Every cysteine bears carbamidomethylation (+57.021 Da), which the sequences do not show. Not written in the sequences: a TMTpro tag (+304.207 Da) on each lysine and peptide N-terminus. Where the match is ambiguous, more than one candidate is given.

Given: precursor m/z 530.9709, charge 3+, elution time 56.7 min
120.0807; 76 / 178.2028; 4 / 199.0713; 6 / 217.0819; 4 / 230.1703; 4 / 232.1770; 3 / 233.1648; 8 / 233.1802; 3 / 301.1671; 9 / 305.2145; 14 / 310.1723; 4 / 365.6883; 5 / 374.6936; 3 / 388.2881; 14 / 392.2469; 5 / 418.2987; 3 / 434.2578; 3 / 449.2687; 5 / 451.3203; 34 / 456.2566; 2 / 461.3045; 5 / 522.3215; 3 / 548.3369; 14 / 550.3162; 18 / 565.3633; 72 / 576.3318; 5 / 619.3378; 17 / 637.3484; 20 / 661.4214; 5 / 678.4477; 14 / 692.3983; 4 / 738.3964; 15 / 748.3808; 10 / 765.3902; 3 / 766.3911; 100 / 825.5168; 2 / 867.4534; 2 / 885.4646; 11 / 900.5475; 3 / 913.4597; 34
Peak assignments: {"120.0807": "F immonium", "199.0713": "internal-SE-H2O", "217.0819": "internal-SE", "305.2145": "cleaved tag", "392.2469": "b1", "449.2687": "b2", "451.3203": "y1", "522.3215": "a3", "548.3369": "y2-NH3", "550.3162": "b3", "565.3633": "y2", "619.3378": "b4-H2O", "637.3484": "b4", "661.4214": "y3-NH3", "678.4477": "y3", "738.3964": "a5", "748.3808": "b5-H2O", "766.3911": "b5", "825.5168": "y4", "885.4646": "a6", "913.4597": "b6"}
ID: SGTSEFLNK
Certainty: 99%
Other candidates: none found
Share of listed intensity explained: 85%; Backbone bonds with an ion: 8 of 8; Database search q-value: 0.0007; Source protein: Endoplasmin (Hsp90b1, P08113); Protein's organism: Mus musculus; Observed mass: 1589.891 Da

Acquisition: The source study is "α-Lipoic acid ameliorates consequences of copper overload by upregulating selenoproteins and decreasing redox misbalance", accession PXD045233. The sample was obtained from Mus musculus. The sample: strain: 3T3-L1; material: preadipocytes; method: TMTpro labelling, no fractionation. Proteolytic enzyme: trypsin. Peptides were fragmented with HCD.